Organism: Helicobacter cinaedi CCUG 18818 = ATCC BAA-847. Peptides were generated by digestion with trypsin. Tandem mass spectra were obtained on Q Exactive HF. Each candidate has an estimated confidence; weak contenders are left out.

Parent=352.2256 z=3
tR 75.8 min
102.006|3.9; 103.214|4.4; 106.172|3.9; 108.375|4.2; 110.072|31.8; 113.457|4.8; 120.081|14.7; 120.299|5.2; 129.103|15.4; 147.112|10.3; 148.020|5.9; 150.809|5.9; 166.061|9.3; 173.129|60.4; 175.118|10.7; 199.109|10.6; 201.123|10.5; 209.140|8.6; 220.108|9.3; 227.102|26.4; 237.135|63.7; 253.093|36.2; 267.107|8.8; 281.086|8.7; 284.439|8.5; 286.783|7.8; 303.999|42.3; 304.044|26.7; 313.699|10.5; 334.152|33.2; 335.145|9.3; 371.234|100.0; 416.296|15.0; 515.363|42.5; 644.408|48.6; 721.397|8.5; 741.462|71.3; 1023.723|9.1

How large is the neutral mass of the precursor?
1053.655 Da, the result of (m/z minus 1.00728) times 3.

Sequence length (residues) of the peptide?
A total of 9 residues.

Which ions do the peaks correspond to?
175.118 is y1 +R; 416.296 is y3 +LK; 515.363 is y4 +V; 644.408 is y5 +E; 741.462 is y6 +P; 371.234 is y6++; 201.123 is b2 +LS; 313.699 is y5-H2O++; 173.129 is a2; 199.109 is internal-PE-CO; 227.102 is internal-PE

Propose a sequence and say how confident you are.
LSIPEVLKR
Chance of being right: 99%
Not ruled out: none close

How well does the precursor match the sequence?
+0.3 ppm, based on a calculated m/z of 352.2255.

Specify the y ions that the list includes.
y1, y3, y4, y5 and y6.

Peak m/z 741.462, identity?
The annotation at m/z 741.462 is y6, which stands for the last 6 residues (PEVLKR), charge 1+.